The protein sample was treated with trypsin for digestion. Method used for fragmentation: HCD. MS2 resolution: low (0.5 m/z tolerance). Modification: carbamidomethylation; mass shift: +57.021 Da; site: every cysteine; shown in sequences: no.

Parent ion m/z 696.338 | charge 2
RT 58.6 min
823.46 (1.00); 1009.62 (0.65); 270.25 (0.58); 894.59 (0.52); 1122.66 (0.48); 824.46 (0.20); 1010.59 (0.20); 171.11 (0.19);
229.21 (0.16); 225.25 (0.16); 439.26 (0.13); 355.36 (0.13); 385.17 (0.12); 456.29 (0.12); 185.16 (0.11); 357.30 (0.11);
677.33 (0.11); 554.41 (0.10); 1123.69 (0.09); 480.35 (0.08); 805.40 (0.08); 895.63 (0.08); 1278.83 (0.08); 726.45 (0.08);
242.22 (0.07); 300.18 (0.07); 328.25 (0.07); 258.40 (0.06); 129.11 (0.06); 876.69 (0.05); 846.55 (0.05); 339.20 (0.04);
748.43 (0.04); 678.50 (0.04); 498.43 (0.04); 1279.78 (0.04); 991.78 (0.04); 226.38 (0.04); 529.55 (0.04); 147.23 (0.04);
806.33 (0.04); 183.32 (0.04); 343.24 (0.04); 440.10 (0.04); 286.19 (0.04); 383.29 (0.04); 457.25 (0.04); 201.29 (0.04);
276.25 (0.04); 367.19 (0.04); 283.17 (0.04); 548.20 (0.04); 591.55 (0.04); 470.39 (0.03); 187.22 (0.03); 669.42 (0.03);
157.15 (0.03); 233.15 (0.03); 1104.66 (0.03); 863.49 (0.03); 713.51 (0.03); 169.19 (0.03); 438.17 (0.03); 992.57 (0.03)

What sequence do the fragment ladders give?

Precursor: m/z 696.338; charge: 2+; neutral mass: 1390.661 Da.

y ladder, read from the C-terminal end, beginning with water plus a proton (19.018):
y1 147.23: +128.21 = K/Q
y2 276.25: +129.02 = E
y3 439.26: +163.01 = Y
y4 554.41: +115.15 = D
y5 669.42: +115.01 = D
y6 726.45: +57.03 = G
y7 823.46: +97.01 = P
y8 894.59: +71.13 = A
y9 1009.62: +115.03 = D
y10 1122.66: +113.04 = L/I
y(n) 1278.83: +156.17 = a gap, perhaps R, or G + V
Remainder from the last y ion to MH+: 112.84 = L/I

b ladder, starting at 1.007 for a proton, read from the N-terminus:
b2 171.11: +170.10 = a gap, perhaps A + V, or G + L/I
b3 270.25: +99.14 = V
b4 383.29: +113.04 = L/I
b5 498.43: +115.14 = D

Joining the ladders at b 171.11 and y 1278.83: 57.26 = G

Spectrum assigned to LGVIDAPGDDYEK (calc. 1390.662 Da). The masses do not tell L from I or K from Q, so that choice is not read from the ladders.

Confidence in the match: 0.99
Peak annotations:
m/z 147.23: y(1)
m/z 276.25: y(2)
m/z 439.26: y(3)
m/z 554.41: y(4)
m/z 669.42: y(5)
m/z 726.45: y(6)
m/z 823.46: y(7)
m/z 894.59: y(8)
m/z 1009.62: y(9)
m/z 1122.66: y(10)
m/z 1278.83: y(12)
m/z 171.11: b(2)
m/z 270.25: b(3)
m/z 383.29: b(4)
m/z 498.43: b(5)
m/z 258.40: y(2)-H2O
m/z 805.40: y(7)-H2O
m/z 1104.66: y(10)-H2O
m/z 480.35: b(5)-H2O
m/z 242.22: a(3)
m/z 355.36: a(4)
m/z 470.39: a(5)
m/z 440.10: y(3) M+1
m/z 806.33: y(7)-H2O M+1
m/z 824.46: y(7) M+1
m/z 895.63: y(8) M+1
m/z 1010.59: y(9) M+1
m/z 1123.69: y(10) M+1
m/z 1279.78: y(12) M+1